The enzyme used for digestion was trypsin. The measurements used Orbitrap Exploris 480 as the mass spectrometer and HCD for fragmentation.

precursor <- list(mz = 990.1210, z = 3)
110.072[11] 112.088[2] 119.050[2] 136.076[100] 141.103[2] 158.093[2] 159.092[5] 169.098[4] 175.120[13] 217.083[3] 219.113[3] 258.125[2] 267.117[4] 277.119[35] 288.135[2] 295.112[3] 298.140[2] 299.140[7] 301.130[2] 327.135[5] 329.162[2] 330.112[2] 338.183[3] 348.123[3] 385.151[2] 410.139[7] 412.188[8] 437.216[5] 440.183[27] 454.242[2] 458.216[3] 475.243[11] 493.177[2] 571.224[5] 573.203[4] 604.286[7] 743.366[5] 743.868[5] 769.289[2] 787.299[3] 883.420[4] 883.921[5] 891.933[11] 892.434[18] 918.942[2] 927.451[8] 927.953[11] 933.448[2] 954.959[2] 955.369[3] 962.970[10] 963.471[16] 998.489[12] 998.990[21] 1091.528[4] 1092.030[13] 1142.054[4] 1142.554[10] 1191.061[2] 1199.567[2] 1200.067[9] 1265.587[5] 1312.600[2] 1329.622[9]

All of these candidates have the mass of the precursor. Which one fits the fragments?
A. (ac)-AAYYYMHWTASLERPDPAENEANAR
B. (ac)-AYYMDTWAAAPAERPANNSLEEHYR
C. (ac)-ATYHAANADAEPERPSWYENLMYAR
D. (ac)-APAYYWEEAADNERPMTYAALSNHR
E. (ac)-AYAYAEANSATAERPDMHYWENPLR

B, that is, (ac)-AYYMDTWAAAPAERPANNSLEEHYR. Compare the matched b and y ions: 1 for A, 18 for B, 1 for C, 1 for D and 2 for E.

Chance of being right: 0.99
What each peak is: 175.120 [y1 +R] | 338.183 [y2 +Y] | 475.243 [y3 +H] | 604.286 [y4 +E] | 933.448 [y7 +SLE] | 1329.622 [y11] | 743.366 [y12 2+ +R] | 891.933 [y15 2+ +PAE] | 927.451 [y16 2+ +A] | 962.970 [y17 2+ +A] | 998.489 [y18 2+ +A] | 1091.528 [y19 2+ +W] | 1142.054 [y20 2+ +T] | 1199.567 [y21 2+ +D] | 277.119 [b2 +(ac)-AY] | 440.183 [b3 +Y] | 571.224 [b4 +M] | 787.299 [b6 +DT] | 158.093 [y1-NH3] | 458.216 [y3-NH3] | 1312.600 [y11-NH3] | 883.420 [y15-NH3 2+] | 918.942 [y16-NH3 2+] | 1191.061 [y21-NH3 2+] | 769.289 [b6-H2O] | 955.369 [b7-H2O] | 412.188 [a3] | 141.103 [internal AP-CO] | 169.098 [internal AP] | 217.083 [internal DT] | 258.125 [internal WA] | 267.117 [internal YM-CO] | 288.135 [internal TW] | 295.112 [internal YM] | 298.140 [internal PAE] | 299.140 [internal YY-CO] | 301.130 [internal HY] | 327.135 [internal YY] | 329.162 [internal WAA] | 330.112 [internal MDT-H2O] | 348.123 [internal MDT] | 410.139 [internal YMD] | 454.242 [internal PAER] | 573.203 [internal YYMD] | 110.072 [imm(H)] | 112.088 [imm(R-NH3)] | 136.076 [imm(Y)] | 159.092 [imm(W)] | 743.868 [y12 2+ iso1] | 883.921 [y15-NH3 2+ iso1] | 892.434 [y15 2+ iso1] | 927.953 [y16 2+ iso1] | 963.471 [y17 2+ iso1] | 998.990 [y18 2+ iso1]